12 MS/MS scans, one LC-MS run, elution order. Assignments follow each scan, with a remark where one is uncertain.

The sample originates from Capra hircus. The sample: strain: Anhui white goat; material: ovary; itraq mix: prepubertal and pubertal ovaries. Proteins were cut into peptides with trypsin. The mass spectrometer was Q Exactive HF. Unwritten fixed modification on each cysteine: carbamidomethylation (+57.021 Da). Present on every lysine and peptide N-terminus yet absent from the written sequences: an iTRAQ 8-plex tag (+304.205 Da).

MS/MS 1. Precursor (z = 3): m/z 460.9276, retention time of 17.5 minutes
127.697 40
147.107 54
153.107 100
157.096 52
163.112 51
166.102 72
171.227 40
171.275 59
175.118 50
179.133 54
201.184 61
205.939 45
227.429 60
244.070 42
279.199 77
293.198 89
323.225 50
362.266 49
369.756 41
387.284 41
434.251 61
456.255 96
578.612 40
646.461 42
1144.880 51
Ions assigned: none
Peptide call: unassigned

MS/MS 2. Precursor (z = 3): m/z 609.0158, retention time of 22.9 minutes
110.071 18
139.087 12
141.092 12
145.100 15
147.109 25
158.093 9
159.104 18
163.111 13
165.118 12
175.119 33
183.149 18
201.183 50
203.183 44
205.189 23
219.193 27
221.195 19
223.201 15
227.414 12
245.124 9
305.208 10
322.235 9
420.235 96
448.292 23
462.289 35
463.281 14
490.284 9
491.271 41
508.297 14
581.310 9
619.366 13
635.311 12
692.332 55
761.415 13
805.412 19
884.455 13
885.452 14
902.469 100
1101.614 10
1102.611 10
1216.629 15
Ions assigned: [(902.469, "y10"), (420.235, "b1"), (692.332, "y8"), (491.271, "b2"), (462.289, "b3^2"), (175.119, "y1"), (805.412, "y9"), (885.452, "y10-NH3"), (463.281, "a2"), (884.455, "y10-H2O"), (635.311, "y7"), (245.124, "y2-NH3"), (158.093, "y1-NH3")]
Peptide call: DAKPLGGSGATSR
Confidence: 0.99
Explained intensity: 49%

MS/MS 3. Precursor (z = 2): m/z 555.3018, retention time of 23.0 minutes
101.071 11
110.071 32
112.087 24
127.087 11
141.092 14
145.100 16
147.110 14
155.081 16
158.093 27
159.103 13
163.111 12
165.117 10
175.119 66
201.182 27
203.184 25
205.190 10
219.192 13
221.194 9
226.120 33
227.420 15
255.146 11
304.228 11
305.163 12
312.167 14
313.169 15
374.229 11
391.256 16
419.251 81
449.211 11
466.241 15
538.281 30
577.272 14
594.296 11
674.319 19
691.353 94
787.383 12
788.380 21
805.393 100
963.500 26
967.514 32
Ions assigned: [(691.353, "y6"), (419.251, "b1"), (175.119, "y1"), (158.093, "y1-NH3"), (112.087, "immonium R-NH3"), (674.319, "y6-NH3"), (391.256, "a1"), (466.241, "y4"), (577.272, "y5-NH3"), (305.163, "y2-NH3"), (101.071, "immonium Q"), (449.211, "y4-NH3"), (594.296, "y5")]
Peptide call: NPQSGFR
Confidence: 0.75
Other possibilities: other (confidence 0.25)

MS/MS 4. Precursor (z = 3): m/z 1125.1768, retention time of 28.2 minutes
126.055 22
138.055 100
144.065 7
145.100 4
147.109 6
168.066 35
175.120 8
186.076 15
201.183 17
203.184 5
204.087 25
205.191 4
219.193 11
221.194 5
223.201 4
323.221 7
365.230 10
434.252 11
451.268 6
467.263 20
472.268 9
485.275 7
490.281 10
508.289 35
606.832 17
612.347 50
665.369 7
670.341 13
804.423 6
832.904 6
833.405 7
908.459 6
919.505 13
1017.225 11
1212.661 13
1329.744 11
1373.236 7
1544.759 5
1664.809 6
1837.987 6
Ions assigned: none
Peptide call: unassigned

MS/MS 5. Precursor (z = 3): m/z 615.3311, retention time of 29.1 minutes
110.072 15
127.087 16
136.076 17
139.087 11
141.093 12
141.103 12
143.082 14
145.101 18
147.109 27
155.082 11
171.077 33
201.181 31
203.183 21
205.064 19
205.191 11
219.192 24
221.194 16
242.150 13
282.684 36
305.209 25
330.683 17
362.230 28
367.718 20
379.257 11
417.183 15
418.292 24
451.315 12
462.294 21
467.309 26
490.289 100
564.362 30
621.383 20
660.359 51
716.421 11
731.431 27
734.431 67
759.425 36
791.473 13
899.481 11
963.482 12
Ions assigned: none
Peptide call: no reliable match

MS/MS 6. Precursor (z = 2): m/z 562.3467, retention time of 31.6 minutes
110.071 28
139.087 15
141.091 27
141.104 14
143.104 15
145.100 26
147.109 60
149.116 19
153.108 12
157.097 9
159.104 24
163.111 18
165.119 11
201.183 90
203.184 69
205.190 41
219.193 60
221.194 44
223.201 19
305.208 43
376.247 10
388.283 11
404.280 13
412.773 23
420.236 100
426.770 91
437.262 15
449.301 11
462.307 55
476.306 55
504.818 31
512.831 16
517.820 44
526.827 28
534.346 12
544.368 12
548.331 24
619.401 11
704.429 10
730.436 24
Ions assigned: none
Peptide call: unassigned

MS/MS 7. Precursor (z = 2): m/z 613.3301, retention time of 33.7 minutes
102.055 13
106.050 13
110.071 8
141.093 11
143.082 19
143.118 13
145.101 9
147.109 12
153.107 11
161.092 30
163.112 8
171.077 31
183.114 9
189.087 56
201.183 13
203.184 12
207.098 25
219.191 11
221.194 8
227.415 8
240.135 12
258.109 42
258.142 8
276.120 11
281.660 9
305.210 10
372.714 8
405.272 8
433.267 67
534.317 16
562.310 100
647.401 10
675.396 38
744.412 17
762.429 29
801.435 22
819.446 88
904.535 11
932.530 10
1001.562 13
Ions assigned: [(562.310, "b2"), (819.446, "b5"), (433.267, "b1"), (189.087, "y2-H2O"), (675.396, "b3"), (762.429, "b4"), (207.098, "y2"), (801.435, "b5-H2O"), (744.412, "b4-H2O"), (534.317, "a2"), (106.050, "y1"), (102.055, "immonium E"), (1001.562, "b7-H2O"), (240.135, "int LSG-H2O"), (276.120, "y3-H2O"), (904.535, "a6"), (647.401, "a3"), (932.530, "b6"), (305.210, "cleaved tag"), (258.142, "int LSG"), (405.272, "a1")]
Peptide call: QELSGISTS
Confidence: 0.99
Explained intensity: 68%

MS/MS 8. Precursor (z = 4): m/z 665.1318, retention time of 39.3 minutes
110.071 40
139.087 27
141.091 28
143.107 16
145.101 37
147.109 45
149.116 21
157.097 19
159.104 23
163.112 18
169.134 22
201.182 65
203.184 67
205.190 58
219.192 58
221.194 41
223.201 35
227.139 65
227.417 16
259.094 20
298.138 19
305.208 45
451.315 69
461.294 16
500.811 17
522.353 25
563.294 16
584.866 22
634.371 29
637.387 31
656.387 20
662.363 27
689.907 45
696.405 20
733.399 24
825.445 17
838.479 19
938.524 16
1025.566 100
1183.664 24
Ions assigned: none
Peptide call: no confident match

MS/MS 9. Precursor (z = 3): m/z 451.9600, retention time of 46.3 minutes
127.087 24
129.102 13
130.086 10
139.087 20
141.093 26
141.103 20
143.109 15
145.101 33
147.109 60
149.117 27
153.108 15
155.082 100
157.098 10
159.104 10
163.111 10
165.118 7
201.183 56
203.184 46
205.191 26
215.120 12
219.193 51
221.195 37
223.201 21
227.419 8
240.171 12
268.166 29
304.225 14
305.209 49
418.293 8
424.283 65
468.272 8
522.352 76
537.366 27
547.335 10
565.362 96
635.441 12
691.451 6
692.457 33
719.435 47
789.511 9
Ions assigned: [(565.362, "b2"), (522.352, "y2"), (424.283, "a1"), (305.209, "cleaved tag"), (719.435, "b4"), (692.457, "y4"), (268.166, "int LPG"), (537.366, "a2"), (635.441, "y3"), (789.511, "y5")]
Peptide call: FLPGLAK
Confidence: 0.65
Other possibilities: other (confidence 0.35)

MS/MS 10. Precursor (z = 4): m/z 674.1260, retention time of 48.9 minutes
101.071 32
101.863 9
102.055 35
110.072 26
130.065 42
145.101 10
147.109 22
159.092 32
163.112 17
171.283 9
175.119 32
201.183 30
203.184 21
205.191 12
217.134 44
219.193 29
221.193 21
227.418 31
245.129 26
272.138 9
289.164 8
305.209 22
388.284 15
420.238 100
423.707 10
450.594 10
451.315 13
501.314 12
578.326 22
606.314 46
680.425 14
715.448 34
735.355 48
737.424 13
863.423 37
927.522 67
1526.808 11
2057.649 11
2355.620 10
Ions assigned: [(420.238, "b1"), (927.522, "y8"), (735.355, "b3"), (606.314, "b2"), (217.134, "int PF-CO"), (863.423, "b4"), (102.055, "immonium E"), (715.448, "y6"), (175.119, "y1"), (101.071, "immonium Q"), (159.092, "immonium W"), (245.129, "int PF"), (578.326, "a2"), (680.425, "y9^2"), (737.424, "y10^2"), (501.314, "y4"), (272.138, "y2-NH3"), (289.164, "y2")]
Peptide call: DWEQPFINKPDTLLVNR
Confidence: 0.99
Explained intensity: 62%

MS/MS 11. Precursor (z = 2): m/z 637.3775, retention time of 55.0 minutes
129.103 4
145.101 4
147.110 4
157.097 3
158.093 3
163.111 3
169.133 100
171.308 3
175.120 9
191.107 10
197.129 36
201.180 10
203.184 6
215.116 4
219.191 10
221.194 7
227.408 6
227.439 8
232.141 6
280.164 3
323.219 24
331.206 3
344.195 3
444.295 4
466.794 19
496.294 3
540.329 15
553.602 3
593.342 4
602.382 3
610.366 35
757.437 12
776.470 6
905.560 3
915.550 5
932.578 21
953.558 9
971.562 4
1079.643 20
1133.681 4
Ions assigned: none
Peptide call: unidentified

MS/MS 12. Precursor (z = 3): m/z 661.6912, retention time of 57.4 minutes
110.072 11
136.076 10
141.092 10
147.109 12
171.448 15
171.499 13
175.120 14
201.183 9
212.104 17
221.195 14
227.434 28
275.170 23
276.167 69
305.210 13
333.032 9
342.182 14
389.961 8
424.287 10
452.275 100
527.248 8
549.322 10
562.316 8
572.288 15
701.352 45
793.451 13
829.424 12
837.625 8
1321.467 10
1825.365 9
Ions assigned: [(452.275, "b1"), (276.167, "y2"), (701.352, "y6"), (212.104, "int PN"), (175.120, "y1"), (342.182, "y6-H2O^2"), (793.451, "b4"), (305.210, "cleaved tag"), (829.424, "y7"), (424.287, "a1"), (527.248, "int PNVDT")]
Peptide call: FPPFFTLQPNVDTR
Confidence: 0.90
Explained intensity: 59%